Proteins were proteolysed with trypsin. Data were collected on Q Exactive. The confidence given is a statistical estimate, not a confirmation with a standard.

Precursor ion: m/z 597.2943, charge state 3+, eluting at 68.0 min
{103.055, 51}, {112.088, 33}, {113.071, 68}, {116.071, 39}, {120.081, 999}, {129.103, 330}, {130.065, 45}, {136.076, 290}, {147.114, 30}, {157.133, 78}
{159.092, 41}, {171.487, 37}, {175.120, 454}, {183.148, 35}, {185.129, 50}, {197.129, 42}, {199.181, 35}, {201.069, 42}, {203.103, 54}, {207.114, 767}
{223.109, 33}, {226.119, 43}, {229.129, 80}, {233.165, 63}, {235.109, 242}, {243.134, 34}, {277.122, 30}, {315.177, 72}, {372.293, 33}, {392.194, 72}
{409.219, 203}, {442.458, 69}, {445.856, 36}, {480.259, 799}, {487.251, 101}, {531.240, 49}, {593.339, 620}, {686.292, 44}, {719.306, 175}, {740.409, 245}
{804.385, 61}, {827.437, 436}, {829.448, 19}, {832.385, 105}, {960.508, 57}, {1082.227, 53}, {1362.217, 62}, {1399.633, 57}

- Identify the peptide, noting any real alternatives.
  1. GMDKESALMSFLAYAR	0.90
2. GMDKESAIMSFLAYAR	0.10
These differ only by I and L, which have the same mass.

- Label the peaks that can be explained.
  imm F: 120.08
y4: 480.26
internal-SF-CO: 207.11
y5: 593.34
y1: 175.12
y7: 827.44
imm Y: 136.08
y6: 740.41
internal-SF: 235.11
y3: 409.22
b7: 719.31
b8: 832.39
y2-NH3: 229.13
internal-AL-CO: 157.13
y3-NH3: 392.19
internal-AL: 185.13
imm R-NH3: 112.09

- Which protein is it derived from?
  DUF4015 domain-containing protein (TPHV1_190061, A0A0B7GS70, Treponema phagedenis), residues 538 to 553 (not unique: other genes encoding it, 2).

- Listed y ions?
  y1, y3, y4, y5, y6 and y7.

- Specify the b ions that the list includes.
  b7 and b8.